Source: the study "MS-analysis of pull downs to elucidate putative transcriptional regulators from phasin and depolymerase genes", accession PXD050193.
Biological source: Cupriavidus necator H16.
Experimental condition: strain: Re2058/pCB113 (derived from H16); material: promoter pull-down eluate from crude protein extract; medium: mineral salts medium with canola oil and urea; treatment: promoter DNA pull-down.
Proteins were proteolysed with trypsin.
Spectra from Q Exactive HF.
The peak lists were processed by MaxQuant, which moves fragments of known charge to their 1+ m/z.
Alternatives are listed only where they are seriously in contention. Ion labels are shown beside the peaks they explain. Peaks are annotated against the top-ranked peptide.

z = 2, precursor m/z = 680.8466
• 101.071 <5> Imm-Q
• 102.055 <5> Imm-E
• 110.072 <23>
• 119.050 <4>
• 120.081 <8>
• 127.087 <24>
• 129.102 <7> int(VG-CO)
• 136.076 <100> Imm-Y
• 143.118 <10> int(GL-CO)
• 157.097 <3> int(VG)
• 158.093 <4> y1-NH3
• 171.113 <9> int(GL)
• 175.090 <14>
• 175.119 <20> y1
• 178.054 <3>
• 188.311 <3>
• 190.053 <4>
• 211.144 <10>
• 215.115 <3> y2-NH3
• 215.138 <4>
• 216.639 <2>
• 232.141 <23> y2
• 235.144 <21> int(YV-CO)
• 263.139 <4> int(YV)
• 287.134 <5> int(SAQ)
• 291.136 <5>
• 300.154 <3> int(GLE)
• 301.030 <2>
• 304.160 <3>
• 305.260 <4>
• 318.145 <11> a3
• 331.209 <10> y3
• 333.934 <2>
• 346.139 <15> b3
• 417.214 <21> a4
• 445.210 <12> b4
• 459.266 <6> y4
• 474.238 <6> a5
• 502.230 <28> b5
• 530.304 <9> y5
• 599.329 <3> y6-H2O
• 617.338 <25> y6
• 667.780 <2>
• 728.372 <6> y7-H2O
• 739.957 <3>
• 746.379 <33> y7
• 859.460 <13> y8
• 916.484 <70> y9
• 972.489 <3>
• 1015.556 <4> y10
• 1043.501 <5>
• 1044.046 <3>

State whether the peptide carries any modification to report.
Yes. Modification list: cyclisation to pyroglutamate on the N-terminus.

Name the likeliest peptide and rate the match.
* [Gln->pyro-Glu]-QAYVGLESAQVGR [99%]

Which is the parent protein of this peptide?
Porin (H16_A3284, Q0K6L3), residues 111 to 123.

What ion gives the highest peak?
The peak at m/z 136.076 is the ion Imm-Y, which here means the immonium ion of tyrosine.

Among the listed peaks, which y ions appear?
y1, y2, y3, y4, y5, y6, y7, y8, y9 and y10.

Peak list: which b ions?
b3, b4 and b5.